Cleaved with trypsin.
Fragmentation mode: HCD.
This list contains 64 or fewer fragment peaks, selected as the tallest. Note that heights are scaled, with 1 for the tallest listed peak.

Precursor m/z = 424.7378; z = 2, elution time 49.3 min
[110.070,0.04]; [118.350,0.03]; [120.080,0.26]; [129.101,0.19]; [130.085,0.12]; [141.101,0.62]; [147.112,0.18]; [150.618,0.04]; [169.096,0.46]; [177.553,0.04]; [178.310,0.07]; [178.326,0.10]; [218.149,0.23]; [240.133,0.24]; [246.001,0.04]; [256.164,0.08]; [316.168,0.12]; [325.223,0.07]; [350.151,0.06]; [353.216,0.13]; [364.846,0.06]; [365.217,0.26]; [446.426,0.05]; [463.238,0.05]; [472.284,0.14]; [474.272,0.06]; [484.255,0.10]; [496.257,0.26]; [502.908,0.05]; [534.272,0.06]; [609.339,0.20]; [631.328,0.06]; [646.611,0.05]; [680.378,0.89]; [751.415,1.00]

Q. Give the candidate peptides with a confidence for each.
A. {"PAALMFAK": "confident"}

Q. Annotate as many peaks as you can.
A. y7 751.415, y6 680.378, a2 141.101, b2 169.096, y4 496.257, y3 365.217, immonium F 120.080, b3 240.133, y2 218.149, y5 609.339, y1-H2O 129.101, y1 147.112, b4 353.216, internal ALM 316.168, y1-NH3 130.085, b5 484.255, internal AAL 256.164, a4 325.223, internal MFA 350.151, b6 631.328, internal ALMF 463.238